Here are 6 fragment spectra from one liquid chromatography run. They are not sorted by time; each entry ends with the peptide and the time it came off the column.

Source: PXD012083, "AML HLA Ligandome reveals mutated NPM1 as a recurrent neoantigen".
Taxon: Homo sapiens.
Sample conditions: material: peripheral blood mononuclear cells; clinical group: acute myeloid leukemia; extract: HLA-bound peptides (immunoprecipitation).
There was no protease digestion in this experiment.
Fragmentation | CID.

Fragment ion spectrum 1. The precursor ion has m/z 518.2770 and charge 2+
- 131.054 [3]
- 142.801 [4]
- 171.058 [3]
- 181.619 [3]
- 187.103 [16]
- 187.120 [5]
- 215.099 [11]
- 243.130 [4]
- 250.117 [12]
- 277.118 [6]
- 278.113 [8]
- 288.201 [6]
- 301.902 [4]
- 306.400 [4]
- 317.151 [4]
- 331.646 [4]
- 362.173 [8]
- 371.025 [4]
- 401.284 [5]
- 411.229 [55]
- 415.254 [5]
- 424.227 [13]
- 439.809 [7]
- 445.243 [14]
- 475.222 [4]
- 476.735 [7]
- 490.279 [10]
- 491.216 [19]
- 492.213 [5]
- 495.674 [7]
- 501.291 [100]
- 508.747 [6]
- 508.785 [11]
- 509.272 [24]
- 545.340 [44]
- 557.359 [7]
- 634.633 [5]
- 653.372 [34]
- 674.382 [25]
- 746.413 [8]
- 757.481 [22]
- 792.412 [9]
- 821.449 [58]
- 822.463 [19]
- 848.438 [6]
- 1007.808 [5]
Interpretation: DVFEGSIIR
Estimated confidence: fairly confident, 95%
Other contenders: none
Fragment ions: 215.099 is b2, 288.201 is y2, 362.173 is b3, 401.284 is y3, 411.229 is y7^2+, 491.216 is b4, 509.272 is precursor-H2O^2+, 545.340 is y5, 674.382 is y6, 821.449 is y7
Elution time: 98.8 minutes

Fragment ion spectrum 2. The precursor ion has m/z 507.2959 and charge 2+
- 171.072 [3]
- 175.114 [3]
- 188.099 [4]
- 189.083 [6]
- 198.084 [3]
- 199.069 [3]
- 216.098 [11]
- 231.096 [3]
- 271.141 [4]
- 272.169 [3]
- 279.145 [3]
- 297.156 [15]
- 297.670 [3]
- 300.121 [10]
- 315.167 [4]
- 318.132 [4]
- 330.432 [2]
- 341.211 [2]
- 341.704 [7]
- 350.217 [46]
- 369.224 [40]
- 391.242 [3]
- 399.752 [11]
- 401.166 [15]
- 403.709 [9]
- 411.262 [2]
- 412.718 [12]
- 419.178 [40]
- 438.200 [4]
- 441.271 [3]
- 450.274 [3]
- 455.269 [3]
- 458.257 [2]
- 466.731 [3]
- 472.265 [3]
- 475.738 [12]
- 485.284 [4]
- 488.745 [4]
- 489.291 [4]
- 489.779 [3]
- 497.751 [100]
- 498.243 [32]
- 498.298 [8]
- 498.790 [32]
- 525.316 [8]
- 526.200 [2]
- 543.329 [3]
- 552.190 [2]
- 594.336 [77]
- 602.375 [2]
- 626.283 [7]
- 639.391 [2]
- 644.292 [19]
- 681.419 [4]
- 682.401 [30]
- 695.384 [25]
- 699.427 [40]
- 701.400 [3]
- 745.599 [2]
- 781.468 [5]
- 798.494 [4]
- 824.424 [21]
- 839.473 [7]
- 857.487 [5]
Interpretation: NTVPLASRR
Estimated confidence: confident, 99%
Other contenders: none
Fragment ions: 199.069 is b2-NH3, 216.098 is b2, 297.156 is b3-H2O, 315.167 is b3, 341.211 is y6-H2O^2+, 341.704 is y6-NH3^2+, 350.217 is y6^2+, 391.242 is y7-NH3^2+, 399.752 is y7^2+, 411.262 is internal-TVPL, 441.271 is y8-H2O^2+, 450.274 is y8^2+, 472.265 is y4-NH3, 489.291 is y4, 498.298 is precursor-H2O^2+, 498.790 is precursor-NH3^2+, 525.316 is internal-PLASR, 602.375 is y5, 681.419 is y6-H2O, 682.401 is y6-NH3, 699.427 is y6, 781.468 is y7-NH3, 798.494 is y7, 839.473 is b8
Likely interfering peptide: TSETPQPPR, 2+, precursor 506.76. Ions: 318.132 is b3, 369.224 is y3, 419.178 is b4, 594.336 is y5, 644.292 is b6, 695.384 is y6, 824.424 is y7
Elution time: 28.9 minutes

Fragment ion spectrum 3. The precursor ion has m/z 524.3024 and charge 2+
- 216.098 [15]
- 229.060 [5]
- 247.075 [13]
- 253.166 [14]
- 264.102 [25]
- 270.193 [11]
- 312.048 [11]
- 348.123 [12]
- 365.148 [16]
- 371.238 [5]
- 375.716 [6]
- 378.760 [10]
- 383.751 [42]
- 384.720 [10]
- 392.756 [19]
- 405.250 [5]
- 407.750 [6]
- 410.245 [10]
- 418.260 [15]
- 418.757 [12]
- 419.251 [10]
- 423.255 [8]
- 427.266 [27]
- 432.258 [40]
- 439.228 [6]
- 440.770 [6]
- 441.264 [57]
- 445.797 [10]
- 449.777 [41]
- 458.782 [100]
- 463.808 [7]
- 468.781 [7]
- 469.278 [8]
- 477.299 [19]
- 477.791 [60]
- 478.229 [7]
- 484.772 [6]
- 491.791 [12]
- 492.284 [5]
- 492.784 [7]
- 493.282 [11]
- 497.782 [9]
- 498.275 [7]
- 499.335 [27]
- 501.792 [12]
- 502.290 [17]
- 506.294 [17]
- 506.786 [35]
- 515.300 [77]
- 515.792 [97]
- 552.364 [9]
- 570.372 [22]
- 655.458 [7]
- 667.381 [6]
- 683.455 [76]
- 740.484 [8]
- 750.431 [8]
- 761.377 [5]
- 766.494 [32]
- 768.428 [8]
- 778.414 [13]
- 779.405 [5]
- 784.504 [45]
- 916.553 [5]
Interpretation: IRTKALTNM
Estimated confidence: confident, 99%
Other contenders: none
Fragment ions: 216.098 is internal-TN, 247.075 is y2-NH3, 253.166 is b2-NH3, 264.102 is y2, 270.193 is b2, 348.123 is y3-NH3, 365.148 is y3, 371.238 is b3, 383.751 is b7-H2O^2+, 392.756 is b7^2+, 440.770 is b8-H2O^2+, 441.264 is b8-NH3^2+, 449.777 is b8^2+, 478.229 is y4, 499.335 is b4, 515.300 is precursor-H2O^2+, 515.792 is precursor-NH3^2+, 552.364 is b5-H2O, 570.372 is b5, 655.458 is a6, 683.455 is b6, 761.377 is y7-NH3, 766.494 is b7-H2O, 778.414 is y7, 784.504 is b7
Elution time: 47.9 minutes

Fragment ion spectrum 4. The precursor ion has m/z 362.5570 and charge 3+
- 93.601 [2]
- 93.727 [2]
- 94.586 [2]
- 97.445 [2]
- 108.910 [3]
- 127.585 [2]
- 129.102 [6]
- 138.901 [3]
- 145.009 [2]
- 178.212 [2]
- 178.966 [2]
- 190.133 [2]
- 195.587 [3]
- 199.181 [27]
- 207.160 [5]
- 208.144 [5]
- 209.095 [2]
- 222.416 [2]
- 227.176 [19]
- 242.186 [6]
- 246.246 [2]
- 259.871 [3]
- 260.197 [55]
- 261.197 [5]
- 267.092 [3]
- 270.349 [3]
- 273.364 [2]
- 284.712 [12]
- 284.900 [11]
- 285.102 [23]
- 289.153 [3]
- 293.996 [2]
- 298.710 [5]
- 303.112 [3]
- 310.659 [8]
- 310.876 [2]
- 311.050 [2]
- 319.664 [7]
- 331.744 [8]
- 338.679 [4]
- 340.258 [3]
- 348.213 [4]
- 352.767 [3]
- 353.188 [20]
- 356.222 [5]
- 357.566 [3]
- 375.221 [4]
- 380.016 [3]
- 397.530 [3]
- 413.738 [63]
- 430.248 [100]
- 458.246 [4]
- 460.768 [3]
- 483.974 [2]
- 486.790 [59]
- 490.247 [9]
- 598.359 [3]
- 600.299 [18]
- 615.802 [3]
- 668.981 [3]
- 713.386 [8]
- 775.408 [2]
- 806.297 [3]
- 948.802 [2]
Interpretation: LLKQLDDLK
Estimated confidence: confident, 98%
Other contenders: none
Fragment ions: 129.102 is y1-H2O, 199.181 is a2, 227.176 is b2, 242.186 is y2-H2O, 260.197 is y2, 298.710 is b5^2+, 356.222 is b6^2+, 375.221 is y3, 413.738 is b7^2+, 430.248 is y7^2+, 486.790 is y8^2+, 490.247 is y4, 713.386 is y6-H2O
Elution time: 77.3 minutes

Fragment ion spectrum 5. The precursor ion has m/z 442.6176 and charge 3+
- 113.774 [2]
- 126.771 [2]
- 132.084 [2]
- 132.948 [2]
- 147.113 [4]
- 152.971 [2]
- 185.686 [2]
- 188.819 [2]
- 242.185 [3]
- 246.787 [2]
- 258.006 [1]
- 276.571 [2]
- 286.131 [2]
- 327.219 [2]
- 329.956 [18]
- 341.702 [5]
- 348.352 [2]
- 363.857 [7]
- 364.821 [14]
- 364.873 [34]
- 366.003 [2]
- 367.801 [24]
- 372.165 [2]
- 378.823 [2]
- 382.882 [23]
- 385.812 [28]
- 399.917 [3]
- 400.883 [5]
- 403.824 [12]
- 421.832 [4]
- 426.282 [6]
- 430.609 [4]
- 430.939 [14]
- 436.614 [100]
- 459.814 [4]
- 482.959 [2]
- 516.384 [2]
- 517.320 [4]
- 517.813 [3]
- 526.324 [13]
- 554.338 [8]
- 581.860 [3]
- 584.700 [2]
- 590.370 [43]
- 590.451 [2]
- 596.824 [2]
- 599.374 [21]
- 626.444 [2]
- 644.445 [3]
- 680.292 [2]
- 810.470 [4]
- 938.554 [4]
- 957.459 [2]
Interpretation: ARVVQQQKLKK
Estimated confidence: confident, 99%
Other contenders: none
Fragment ions: 147.113 is y1, 242.185 is internal-KL, 327.219 is b3, 341.702 is b6^2+, 426.282 is b4, 436.614 is precursor-H2O^3+, 516.384 is y4, 517.320 is b9-H2O^2+, 517.813 is b9-NH3^2+, 526.324 is b9^2+, 554.338 is b5, 581.860 is b10-NH3^2+, 590.370 is b10^2+, 644.445 is y5, 810.470 is b7, 938.554 is b8
Elution time: 9.3 minutes

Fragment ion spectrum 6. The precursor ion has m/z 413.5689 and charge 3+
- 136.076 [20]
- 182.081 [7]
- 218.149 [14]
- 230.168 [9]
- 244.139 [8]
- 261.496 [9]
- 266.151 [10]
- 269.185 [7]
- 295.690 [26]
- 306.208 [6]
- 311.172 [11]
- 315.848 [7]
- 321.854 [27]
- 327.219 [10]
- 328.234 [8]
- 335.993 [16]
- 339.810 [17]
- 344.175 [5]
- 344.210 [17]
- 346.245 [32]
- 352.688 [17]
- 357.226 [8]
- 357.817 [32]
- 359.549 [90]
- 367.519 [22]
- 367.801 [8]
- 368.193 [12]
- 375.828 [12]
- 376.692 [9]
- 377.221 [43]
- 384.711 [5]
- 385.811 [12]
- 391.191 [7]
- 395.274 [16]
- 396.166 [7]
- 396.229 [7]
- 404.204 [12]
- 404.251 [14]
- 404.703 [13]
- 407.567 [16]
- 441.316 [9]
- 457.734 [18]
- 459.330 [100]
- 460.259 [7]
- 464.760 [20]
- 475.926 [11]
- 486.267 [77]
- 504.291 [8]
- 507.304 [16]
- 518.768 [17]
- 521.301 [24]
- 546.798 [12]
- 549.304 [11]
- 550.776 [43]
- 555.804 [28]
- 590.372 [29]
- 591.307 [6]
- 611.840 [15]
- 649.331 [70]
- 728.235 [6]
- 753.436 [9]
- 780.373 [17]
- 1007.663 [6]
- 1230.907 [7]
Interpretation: SRIEYMIKAK
Estimated confidence: confident, 99%
Other contenders: none
Fragment ions: 136.076 is immonium Y, 218.149 is y2, 230.168 is y4^2+, 244.139 is b2, 295.690 is y5^2+, 328.234 is y3-H2O, 346.245 is y3, 357.226 is b3, 377.221 is y6^2+, 407.567 is precursor-H2O^3+, 441.316 is y4-H2O, 459.330 is y4, 486.267 is b4, 546.798 is b9^2+, 590.372 is y5, 649.331 is b5, 753.436 is y6, 780.373 is b6
Elution time: 54.5 minutes